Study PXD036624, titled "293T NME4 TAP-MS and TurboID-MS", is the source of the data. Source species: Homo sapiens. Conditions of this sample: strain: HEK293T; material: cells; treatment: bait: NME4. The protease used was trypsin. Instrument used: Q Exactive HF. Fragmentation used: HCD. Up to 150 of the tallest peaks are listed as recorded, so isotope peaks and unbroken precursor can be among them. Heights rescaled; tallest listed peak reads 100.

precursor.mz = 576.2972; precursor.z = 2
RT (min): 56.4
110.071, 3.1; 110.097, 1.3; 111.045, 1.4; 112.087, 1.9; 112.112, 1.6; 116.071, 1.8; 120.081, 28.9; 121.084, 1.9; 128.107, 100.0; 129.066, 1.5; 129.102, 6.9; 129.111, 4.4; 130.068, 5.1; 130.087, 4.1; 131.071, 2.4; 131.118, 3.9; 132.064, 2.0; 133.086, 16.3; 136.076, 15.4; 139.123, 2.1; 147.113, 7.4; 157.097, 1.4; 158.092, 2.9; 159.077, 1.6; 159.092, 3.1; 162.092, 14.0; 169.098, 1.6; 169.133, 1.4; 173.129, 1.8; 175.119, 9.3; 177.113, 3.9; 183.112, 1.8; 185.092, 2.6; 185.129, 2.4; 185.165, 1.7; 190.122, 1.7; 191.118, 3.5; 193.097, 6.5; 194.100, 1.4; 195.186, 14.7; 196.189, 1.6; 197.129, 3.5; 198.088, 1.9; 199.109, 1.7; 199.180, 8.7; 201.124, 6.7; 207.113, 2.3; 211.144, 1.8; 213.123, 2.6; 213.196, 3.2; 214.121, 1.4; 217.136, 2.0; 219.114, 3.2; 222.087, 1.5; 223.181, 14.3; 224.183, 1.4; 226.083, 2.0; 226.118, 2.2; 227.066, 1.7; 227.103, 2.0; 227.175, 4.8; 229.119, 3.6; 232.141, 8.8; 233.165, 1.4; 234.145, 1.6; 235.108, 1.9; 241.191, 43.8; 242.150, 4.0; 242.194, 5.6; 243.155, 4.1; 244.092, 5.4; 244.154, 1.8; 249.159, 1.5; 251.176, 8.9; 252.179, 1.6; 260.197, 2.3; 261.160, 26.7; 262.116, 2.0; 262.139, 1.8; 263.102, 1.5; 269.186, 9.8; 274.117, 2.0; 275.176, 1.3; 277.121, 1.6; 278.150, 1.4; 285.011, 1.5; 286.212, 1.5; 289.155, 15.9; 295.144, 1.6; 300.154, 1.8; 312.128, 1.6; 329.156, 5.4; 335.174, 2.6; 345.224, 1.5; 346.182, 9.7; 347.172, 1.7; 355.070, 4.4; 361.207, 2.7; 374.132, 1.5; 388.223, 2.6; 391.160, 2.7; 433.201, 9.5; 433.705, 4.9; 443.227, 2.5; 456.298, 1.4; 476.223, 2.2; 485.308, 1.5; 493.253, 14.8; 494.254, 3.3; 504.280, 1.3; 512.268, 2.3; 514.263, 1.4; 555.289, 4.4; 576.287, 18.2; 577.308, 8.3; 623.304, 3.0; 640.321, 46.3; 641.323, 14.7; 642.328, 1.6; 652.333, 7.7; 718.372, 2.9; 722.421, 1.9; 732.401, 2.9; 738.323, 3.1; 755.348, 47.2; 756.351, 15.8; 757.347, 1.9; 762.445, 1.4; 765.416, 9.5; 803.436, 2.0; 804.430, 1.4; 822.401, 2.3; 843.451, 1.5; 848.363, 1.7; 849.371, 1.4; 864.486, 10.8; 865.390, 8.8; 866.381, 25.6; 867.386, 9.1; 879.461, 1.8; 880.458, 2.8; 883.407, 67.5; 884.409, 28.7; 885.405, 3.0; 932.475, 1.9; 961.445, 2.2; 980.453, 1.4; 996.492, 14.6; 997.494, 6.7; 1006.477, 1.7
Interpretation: (+42.01)-LLQDFFNGR (0.85)
Elemental formula: C53H78N14O15
Mass error: +2.4 ppm
Matched intensity: 59%
Bond coverage: 8 of 8
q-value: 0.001
From protein: Heat shock 70 kDa protein 1A (HSPA1A, P0DMV8)
Position in protein: 349-357
Organism: Homo sapiens
Matched peaks:
y(1)+: 175.119
y(2)+: 232.141
y(3)+: 346.182
y(4)+: 493.253
y(5)+: 640.321
y(6)+: 755.348
y(7)+: 883.407
y(8)+: 996.492
b(2)+: 269.186
b(4)+: 512.268
y(1)-NH3+: 158.092
y(3)-NH3+: 329.156
y(4)-NH3+: 476.223
y(6)-NH3+: 738.323
y(7)-H2O+: 865.390
y(7)-NH3+: 866.381
y(7)-H2O++: 433.201
b(2)-H2O+: 251.176
a(1)+: 128.107
a(2)+: 241.191
int(DF-CO): 235.108
int(LQ): 242.150
int(QD): 244.092
int(DF): 263.102
int(FF): 295.144
int(QDF): 391.160
immonium R-NH3: 112.087
immonium F: 120.081
immonium F isotope: 121.084
a(1)+ isotope: 129.111
a(2)+ isotope: 242.194
b(2)-H2O+ isotope: 252.179
y(7)-H2O++ isotope: 433.705
y(4)+ isotope: 494.254
y(5)+ isotope: 641.323
y(5)+ 2nd isotope: 642.328
y(6)+ isotope: 756.351
y(7)-NH3+ isotope: 867.386
y(7)+ isotope: 884.409
y(7)+ 2nd isotope: 885.405
y(8)+ isotope: 997.494